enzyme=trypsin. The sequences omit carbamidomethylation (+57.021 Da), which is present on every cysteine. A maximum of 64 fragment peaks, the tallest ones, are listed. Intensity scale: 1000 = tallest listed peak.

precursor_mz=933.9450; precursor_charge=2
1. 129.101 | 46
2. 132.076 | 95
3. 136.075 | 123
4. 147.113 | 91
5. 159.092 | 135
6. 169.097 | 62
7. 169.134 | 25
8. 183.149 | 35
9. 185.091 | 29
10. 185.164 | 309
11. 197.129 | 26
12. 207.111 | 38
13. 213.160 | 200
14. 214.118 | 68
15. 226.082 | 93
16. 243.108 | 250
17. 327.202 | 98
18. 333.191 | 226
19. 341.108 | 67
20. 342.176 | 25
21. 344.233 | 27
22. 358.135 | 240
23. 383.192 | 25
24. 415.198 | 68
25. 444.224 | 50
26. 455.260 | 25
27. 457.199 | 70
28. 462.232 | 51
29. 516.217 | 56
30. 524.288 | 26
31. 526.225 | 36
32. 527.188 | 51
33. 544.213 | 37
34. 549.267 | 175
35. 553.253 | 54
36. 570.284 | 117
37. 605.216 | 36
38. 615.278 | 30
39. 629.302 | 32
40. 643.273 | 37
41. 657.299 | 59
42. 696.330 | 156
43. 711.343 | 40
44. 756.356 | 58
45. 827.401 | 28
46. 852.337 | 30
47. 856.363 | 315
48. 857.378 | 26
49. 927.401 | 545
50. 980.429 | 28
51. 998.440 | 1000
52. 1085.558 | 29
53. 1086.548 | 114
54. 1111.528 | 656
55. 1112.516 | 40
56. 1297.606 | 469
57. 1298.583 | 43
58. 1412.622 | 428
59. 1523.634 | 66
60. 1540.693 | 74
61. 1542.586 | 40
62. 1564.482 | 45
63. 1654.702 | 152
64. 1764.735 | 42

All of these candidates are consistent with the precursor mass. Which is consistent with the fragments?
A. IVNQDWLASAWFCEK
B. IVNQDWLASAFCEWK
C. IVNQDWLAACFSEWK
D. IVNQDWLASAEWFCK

C: IVNQDWLAACFSEWK. b and y ions that find a matching peak: 13 for A, 15 for B, 18 for C and 13 for D.

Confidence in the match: high
What each peak is: 998.440 y8 | 1111.528 y9 | 927.401 y7 | 1297.606 y10 | 1412.622 y11 | 856.363 y6 | 185.164 a2 | 243.108 int(NQ) | 358.135 int(NQD) | 333.191 y2 | 213.160 b2 | 549.267 y4 | 696.330 y5 | 1654.702 y13 | 159.092 imm W | 570.284 b5 | 327.202 b3 | 147.113 y1 | 1540.693 y12 | 214.118 int(VN) | 415.198 int(DWL) | 1523.634 y12-NH3 | 756.356 b6 | 553.253 b5-NH3 | 462.232 y3 | 444.224 y3-H2O | 129.101 y1-H2O | 544.213 int(NQDW) | 980.429 y8-H2O | 342.176 int(VNQ) | 455.260 b4